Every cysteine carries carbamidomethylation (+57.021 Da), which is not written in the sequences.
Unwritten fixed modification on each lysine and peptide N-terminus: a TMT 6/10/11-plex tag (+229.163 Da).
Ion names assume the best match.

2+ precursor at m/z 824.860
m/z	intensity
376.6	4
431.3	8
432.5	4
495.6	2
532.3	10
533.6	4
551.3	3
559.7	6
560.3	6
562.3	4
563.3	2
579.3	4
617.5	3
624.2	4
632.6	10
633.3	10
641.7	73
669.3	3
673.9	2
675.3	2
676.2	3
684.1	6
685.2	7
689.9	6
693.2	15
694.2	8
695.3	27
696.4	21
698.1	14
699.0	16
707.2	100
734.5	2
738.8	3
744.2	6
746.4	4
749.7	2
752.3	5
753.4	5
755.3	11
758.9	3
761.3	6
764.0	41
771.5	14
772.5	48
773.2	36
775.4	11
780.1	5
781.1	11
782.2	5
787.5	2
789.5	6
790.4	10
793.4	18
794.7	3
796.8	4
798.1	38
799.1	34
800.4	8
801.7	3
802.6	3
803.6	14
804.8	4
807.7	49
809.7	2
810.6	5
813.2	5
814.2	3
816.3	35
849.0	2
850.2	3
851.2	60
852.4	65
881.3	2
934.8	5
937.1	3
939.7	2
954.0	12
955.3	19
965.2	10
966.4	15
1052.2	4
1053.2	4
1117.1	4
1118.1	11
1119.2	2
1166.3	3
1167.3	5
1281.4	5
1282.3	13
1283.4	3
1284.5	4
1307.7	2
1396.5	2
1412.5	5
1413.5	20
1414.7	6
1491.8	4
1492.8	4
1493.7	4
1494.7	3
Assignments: 851.2 is b6, 798.1 is y7, 695.3 is b4, 954.0 is y9, 781.1 is y7-NH3, 965.2 is b7, 532.3 is b3, 431.3 is b2, 684.1 is y6, 1281.4 is b10, 1412.5 is b11, 752.3 is b5, 782.2 is y7-NH3 13C, 780.1 is y7-H2O, 1117.1 is y10, 1166.3 is b9
Peptide matches:
* NSTYGVNSNDMMS (near certain)
Mods: only the fixed ones
Molecular formula: C63[13C]4H106N17[15N]O26S2
Share of listed intensity explained: 19%
Bonds covered: 9 of 12
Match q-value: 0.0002
Protein match: Exportin-7 (XPO7, Q9UIA9)
Protein positions: 1075-1087
Taxon: Homo sapiens
Observed mass: 1647.705 Da

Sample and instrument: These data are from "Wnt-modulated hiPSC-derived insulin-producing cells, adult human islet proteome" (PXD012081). Sample: Homo sapiens. Sample details: run type: fraction series; material: hiPSC-derived pancreatic endocrine cells and adult pancreatic islets (mixed in TMT pool); extract: basic pH reversed-phase peptide fraction. Proteolysis: trypsin. Instrument = Orbitrap Fusion; fragmentation = CID. The fragment scans are low resolution (about ±0.5 m/z).